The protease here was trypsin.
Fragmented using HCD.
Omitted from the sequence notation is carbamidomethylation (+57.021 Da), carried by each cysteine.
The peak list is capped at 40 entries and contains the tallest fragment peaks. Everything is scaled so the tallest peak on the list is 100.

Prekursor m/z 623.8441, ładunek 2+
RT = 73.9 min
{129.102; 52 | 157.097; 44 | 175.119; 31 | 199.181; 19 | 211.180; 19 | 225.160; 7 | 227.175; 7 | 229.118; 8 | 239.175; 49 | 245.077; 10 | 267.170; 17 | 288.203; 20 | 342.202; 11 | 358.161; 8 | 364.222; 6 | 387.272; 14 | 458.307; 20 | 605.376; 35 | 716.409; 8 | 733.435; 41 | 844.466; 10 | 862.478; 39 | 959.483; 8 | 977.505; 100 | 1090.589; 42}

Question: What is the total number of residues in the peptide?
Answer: A total of 10 residues.

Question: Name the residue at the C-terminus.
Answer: R, that is, arginine.

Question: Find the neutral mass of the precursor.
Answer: (m/z − 1.00728) × 2 = 1245.674 Da.

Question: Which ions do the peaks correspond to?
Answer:
mz,ion
175.119,y1 +R
288.203,y2 +L
387.272,y3 +V
458.307,y4 +A
605.376,y5 +F
733.435,y6 +Q
862.478,y7 +E
977.505,y8 +D
1090.589,y9 +L
157.097,b1 +[+43.0058]-L
959.483,b8
716.409,y6-NH3
844.466,y7-H2O
129.102,a1
229.118,int LD
245.077,int DE
358.161,int LDE

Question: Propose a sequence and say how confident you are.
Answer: [+43.0058]-LLDEQFAVLR
Probability: 99%
Also possible: none close

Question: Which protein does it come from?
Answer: Huntingtin-interacting protein 1-related protein (HIP1R, O75146), residues 616 to 625.

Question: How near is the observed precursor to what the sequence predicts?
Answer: The calculated m/z comes out at 623.8431, for an error of +1.5 ppm.

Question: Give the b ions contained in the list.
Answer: b1 and b8.

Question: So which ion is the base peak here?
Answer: The ion y8 gives the peak at m/z 977.505; it corresponds to the last 8 residues (DEQFAVLR), charge 1+.